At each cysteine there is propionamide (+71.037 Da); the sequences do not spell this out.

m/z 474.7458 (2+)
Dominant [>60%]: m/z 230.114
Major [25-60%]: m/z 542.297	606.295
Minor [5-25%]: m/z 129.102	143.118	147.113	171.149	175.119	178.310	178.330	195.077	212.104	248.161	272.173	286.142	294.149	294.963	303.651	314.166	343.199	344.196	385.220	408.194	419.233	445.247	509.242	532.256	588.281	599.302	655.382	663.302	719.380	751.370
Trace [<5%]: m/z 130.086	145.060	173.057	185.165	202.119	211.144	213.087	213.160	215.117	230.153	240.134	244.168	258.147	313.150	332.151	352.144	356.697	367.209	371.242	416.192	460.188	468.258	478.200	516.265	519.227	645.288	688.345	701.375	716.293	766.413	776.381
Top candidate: TQLPTNM(+15.99)K (prob. 99%)
Mods: oxidation on M7 | Formula: C39H69N11O14S | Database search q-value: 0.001 | Termini: one end was not made by the enzyme
Peak annotations:
- 147.113: y1
- 294.149: y2
- 408.194: y3
- 509.242: y4
- 606.295: y5
- 303.651: y5 2+
- 719.380: y6
- 230.114: b2
- 343.199: b3
- 129.102: y1-H2O
- 130.086: y1-NH3
- 230.153: y2-CH4SO
- 344.196: y3-CH4SO
- 542.297: y5-CH4SO
- 588.281: y5-H2O
- 655.382: y6-CH4SO
- 701.375: y6-H2O
- 212.104: b2-H2O
- 213.087: b2-NH3
- 202.119: a2
- 211.144: internal LP
- 313.150: internal PTN
- 460.188: internal PTNM(+15.99)

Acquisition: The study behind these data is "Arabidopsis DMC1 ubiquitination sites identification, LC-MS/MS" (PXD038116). The sample: organism: Arabidopsis thaliana; material: recombinant DMC1 protein purified from Escherichia coli; treatment: in vitro ubiquitination assay. Protease used: trypsin. Mass spectrometer: Orbitrap Fusion Lumos.